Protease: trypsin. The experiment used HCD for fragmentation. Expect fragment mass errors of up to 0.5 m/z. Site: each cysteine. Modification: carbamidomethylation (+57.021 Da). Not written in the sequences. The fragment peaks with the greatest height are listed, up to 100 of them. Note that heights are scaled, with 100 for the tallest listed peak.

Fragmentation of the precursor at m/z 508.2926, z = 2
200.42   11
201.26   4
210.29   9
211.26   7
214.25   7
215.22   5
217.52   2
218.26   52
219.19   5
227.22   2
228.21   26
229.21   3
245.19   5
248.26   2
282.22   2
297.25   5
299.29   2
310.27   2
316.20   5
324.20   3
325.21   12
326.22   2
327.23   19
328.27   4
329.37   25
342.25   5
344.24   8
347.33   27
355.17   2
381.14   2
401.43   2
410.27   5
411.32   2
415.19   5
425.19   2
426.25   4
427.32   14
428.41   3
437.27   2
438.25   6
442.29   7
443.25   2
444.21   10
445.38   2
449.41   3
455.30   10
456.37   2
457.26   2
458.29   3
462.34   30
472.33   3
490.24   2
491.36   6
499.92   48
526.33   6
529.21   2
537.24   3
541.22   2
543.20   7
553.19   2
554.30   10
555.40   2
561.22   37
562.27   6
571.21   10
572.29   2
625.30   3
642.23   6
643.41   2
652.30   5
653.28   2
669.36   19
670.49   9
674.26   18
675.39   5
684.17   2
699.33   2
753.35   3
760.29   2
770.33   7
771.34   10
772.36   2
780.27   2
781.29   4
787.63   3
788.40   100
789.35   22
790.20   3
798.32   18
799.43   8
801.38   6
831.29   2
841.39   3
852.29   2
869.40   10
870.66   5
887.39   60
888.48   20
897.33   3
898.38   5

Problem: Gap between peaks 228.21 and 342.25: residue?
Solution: Measured gap 114.04 versus residue mass 114.04: a match to asparagine (N).

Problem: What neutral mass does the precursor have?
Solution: Take the m/z, subtract 1.00728, multiply what remains by 2, and you get 1014.571 Da.

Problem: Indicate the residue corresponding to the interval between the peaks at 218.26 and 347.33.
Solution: The gap comes to 129.07. The residue that fits is glutamate (E), residue mass 129.04.

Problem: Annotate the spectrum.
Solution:
218.26 → y2 +AK
347.33 → y3 +E
462.34 → y4 +D
561.22 → y5 +V
674.26 → y6 +I
788.40 → y7 +N
887.39 → y8 +V
228.21 → b2 +KV
342.25 → b3 +N
455.30 → b4 +I
554.30 → b5 +V
669.36 → b6 +D
798.32 → b7 +E
869.40 → b8 +A
543.20 → y5-H2O
771.34 → y7-NH3
210.29 → b2-H2O
324.20 → b3-H2O
325.21 → b3-NH3
438.25 → b4-NH3
537.24 → b5-NH3
652.30 → b6-NH3
781.29 → b7-NH3
427.32 → a4
444.21 → y4-H2O or y8 2+
456.37 → b4 M+1
555.40 → b5 M+1
562.27 → y5 M+1
653.28 → b6-NH3 M+1
670.49 → b6 M+1
675.39 → y6 M+1
772.36 → y7-NH3 M+1
789.35 → y7 M+1
799.43 → b7 M+1
888.48 → y8 M+1

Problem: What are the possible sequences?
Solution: KVNIVDEAK (99%)

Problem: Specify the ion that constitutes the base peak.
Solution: The annotation at m/z 788.40 is y7, which stands for the last 7 residues (NIVDEAK), charge 1+.

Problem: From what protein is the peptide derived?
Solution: Putative ABC transporter substrate-binding lipoprotein YvgL (yvgL, O32208), residues 205 to 213.

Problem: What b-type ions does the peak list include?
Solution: b2, b3, b4, b5, b6, b7 and b8.

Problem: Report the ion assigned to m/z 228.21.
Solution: mz=228.21; ion=b2; description=the first 2 residues (KV), charge 1+